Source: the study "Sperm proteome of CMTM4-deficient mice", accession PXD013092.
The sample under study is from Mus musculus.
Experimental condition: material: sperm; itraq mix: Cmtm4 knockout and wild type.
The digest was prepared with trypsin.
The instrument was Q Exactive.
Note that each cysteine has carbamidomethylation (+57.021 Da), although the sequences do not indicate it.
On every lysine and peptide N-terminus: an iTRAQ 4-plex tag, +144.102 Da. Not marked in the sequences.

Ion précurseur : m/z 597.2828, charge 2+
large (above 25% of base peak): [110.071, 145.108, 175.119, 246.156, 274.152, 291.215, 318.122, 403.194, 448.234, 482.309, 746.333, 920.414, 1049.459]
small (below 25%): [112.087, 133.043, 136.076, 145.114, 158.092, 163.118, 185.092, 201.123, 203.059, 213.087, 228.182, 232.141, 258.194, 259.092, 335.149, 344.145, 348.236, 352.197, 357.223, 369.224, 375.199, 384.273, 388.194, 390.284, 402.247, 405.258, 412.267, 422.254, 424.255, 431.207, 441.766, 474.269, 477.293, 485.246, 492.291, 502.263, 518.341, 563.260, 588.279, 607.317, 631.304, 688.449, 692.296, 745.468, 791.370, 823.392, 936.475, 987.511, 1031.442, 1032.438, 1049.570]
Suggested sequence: EEVEDLCR
ID confidence: 99%
Calculated monoisotopic mass: 1192.5516 Da; Explained intensity: 47%; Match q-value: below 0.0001; Taxon: Mus musculus; Precursor neutral mass: 1192.551 Da; Order taken from the database: none
Matched peaks: y1 175.119 | y3 448.234 | b5 746.333 | cleaved tag 145.108 | y2-NH3 318.122 | b2 403.194 | y7 920.414 | b1 274.152 | a1 246.156 | y6 791.370 | y4 563.260 | y1-NH3 158.092 | b3 502.263 | imm C(cam) 133.043 | b4 631.304 | y5 692.296 | a3 474.269 | y3-NH3 431.207 | a2 375.199 | y2 335.149 | imm R-NH3 112.087 | internal VED 344.145 | parent-H2O 2+ 588.279